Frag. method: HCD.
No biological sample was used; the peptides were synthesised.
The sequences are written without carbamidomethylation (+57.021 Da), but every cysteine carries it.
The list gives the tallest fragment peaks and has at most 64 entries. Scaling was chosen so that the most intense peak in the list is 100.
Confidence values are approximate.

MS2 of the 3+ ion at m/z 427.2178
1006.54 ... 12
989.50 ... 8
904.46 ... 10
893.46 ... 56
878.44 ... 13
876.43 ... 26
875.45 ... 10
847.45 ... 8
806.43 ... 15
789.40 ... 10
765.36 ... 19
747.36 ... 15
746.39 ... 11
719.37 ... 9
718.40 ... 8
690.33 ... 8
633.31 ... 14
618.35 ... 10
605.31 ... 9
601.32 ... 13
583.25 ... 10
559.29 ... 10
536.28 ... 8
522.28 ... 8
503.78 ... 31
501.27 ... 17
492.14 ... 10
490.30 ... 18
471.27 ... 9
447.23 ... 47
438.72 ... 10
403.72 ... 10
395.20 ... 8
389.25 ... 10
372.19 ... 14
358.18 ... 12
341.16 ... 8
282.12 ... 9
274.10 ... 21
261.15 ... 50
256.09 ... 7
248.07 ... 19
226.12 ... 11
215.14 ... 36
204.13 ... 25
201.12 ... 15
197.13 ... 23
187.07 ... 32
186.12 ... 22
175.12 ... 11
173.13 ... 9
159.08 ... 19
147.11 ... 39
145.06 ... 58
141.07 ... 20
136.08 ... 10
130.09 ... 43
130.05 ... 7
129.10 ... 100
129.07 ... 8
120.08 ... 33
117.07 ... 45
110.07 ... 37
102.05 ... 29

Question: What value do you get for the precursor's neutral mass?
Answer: With 1.00728 as the proton mass, (m/z − 1.00728) × 3 = 1278.632 Da.

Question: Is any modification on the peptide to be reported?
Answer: The answer is no.

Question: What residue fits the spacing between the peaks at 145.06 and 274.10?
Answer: Delta = 129.04; match: glutamate (E) (residue mass 129.04).

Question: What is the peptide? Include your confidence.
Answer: SGELSNRFQGGK (confidence 99%)

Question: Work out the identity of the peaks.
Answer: E immonium = 102.05; a2+ = 117.07; F immonium = 120.08; y1-H2O+ = 129.10; y1-NH3+ = 130.09; b2+ = 145.06; y1+ = 147.11; int. GE-CO = 159.08; int. LS-CO = 173.13; y2-H2O+ = 186.12; int. GE = 187.07; int. LS = 201.12; y2+ = 204.13; b3-H2O+ = 256.09; y3+ = 261.15; b3+ = 274.10; int. SNR = 358.18; y4-NH3+ = 372.19; y7-NH3++ = 395.20; y7++ = 403.72; y8-NH3++ = 438.72; y8++ = 447.23; int. LSNR = 471.27; y9++ = 503.78; y5+ = 536.28; y10-H2O++ = 559.29; y7-NH3+ = 789.40; y7+ = 806.43; y8-H2O+ = 875.45; y8-NH3+ = 876.43; y8+ = 893.46; y9+ = 1006.54

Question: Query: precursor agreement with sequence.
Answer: Against the calculated m/z of 427.2178, the error is -0.1 ppm.

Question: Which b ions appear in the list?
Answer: b2 and b3.

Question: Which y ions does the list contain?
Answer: y1, y2, y3, y5, y7, y8 and y9.